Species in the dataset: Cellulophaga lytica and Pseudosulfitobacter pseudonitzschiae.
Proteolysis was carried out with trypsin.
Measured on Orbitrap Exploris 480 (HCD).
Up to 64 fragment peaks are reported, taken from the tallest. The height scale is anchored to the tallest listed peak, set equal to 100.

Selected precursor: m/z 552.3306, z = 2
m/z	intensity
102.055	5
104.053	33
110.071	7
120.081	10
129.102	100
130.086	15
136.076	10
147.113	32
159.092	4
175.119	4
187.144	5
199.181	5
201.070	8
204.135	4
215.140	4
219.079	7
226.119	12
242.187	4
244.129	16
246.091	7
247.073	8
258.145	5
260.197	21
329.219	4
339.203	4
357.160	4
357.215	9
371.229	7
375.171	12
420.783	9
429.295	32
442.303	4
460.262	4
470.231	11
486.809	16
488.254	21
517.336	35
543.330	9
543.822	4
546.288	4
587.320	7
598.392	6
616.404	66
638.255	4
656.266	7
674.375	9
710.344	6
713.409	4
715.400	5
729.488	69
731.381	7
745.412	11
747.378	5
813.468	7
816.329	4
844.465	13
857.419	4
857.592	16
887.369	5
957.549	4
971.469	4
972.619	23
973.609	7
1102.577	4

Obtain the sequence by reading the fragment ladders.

Taking the precursor at m/z 552.3306 with its charge of 2+, we get a neutral mass of 1102.647 Da.

Beginning at water plus a proton (19.018), read the y ions from the C-terminus:
y1 147.113: +128.095 = K
y2 260.197: +113.084 = L/I
y? 517.336: +257.139 = possibly E + K, or R + T
y? 616.404: +99.068 = V
y? 729.488: +113.084 = L/I
y? 972.619: +243.131 = possibly D + K, or R + S
From the final y ion to the full peptide (MH+): 131.03 = M

b ladder (N-terminus first), start = proton (1.007):
b2 247.073: +246.066 = possibly D + M
b3 375.171: +128.098 = K
b4 488.254: +113.083 = L/I
b5 587.320: +99.066 = V
b7 731.381: +144.061 = possibly G + S
b8 844.465: +113.084 = L/I
b9 957.549: +113.084 = L/I
From the last b ion to the whole peptide (MH+ - H2O): 128.09 = K

Joining the ladders at b 247.073 and y 972.619: 115.03 = D

That gives MDKLV<144.061>LLK; these steps do not settle the rest. I and L are not distinguished.

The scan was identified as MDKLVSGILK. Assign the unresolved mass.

- SG: calculated 144.053, observed 144.061
Total: 1102.642 Da calculated, 1102.647 Da from the precursor.

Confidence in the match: 99%
Ions assigned:
y1-H2O 129.102
y7 729.488
y6 616.404
y5 517.336
Imm-M 104.053
y1 147.113
y8++ 429.295
y9 972.619
y2 260.197
b4 488.254
y9++ 486.809
DK internal 244.129
y1-NH3 130.086
b8 844.465
b3 375.171
p-H2O++ 543.330
y8-NH3++ 420.783
DKL internal 357.215
b2 247.073
SGIL internal 371.229
b5 587.320
a2 219.079
b7 731.381
y6-H2O 598.392
SGI internal 258.145
b9 957.549
b3-H2O 357.160
y2-H2O 242.187
a4 460.262